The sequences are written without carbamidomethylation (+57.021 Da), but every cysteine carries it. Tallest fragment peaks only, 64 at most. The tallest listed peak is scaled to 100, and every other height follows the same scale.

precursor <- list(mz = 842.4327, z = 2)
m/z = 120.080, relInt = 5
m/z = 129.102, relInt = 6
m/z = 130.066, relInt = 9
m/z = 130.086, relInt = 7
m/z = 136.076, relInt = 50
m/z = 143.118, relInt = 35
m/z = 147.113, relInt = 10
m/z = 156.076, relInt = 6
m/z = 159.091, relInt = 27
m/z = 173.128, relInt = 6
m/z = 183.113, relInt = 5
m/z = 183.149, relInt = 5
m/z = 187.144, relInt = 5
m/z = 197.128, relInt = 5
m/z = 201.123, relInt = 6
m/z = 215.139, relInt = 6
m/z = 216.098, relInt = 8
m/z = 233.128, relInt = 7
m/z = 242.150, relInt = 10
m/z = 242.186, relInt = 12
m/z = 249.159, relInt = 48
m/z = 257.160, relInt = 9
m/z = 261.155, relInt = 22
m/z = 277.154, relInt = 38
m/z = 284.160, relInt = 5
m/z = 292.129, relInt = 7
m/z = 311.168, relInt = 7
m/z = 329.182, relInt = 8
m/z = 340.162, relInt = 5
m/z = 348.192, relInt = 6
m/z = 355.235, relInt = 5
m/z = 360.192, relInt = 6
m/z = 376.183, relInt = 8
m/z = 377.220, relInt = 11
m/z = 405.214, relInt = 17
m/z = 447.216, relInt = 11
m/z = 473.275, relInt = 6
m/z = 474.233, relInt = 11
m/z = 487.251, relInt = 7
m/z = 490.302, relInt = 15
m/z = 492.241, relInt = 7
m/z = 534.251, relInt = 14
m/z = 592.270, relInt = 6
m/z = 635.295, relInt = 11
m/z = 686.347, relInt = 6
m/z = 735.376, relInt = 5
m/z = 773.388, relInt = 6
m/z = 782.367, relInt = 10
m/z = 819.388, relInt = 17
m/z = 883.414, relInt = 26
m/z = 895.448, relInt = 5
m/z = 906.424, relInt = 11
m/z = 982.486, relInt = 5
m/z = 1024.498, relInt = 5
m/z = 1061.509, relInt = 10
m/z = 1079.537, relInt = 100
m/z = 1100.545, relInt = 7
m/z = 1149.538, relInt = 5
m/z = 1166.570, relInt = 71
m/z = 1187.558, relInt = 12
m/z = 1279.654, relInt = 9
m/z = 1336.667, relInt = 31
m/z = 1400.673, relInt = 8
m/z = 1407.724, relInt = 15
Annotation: y1 147.113 | y2 261.155 | y3 376.183 | y4 447.216 | y5 534.251 | y6 635.295 | y7 782.367 | y8 883.414 | y9 982.486 | y10 1079.537 | y11 1166.570 | y12 1279.654 | y13 1336.667 | y14 1407.724 | b2 277.154 | b3 348.192 | b4 405.214 | y1-H2O 129.102 | y1-NH3 130.086 | y11-NH3 1149.538 | a2 249.159 | a4 377.220 | int. LS-CO 173.128 | int. LS-H2O 183.113 | int. PV 197.128 | int. LS 201.123 | int. AGL 242.150 | int. SPV 284.160 | int. YAG 292.129 | int. AGLS 329.182 | imm(F) 120.080 | imm(Y) 136.076
Leading candidate: LYAGLSPVTFTSADNK (99%)
Modifications: none
Formula: C76H118N18O25
Precursor error: -0.4 ppm
Intensity explained: 67%
Backbone bonds with an ion: 14 of 15
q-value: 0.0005
Protein's organism: Flavobacterium johnsoniae
Measured neutral mass: 1682.851 Da

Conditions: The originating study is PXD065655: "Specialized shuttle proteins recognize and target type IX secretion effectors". Biological source: Flavobacterium johnsoniae. Cells cross-linked with DSSO, lysed in DDM, anti-GFP agarose pull-down, short SDS-PAGE stacking, in-gel trypsin digest; nanoLC C18 50 cm, Q Exactive Plus, data-dependent top-10 HCD, label-free quantification. Sample conditions: strain: CJ1827 (streptomycin-resistant derivative of ATCC 17061); material: cell lysate; medium: Casitone Yeast Extract (CYE); extract: anti-GFP co-immunoprecipitation after DSSO cross-linking. Protease used: trypsin. What were the spectra measured on? Q Exactive Plus. The software merged each recognised isotope cluster into one peak at charge 1.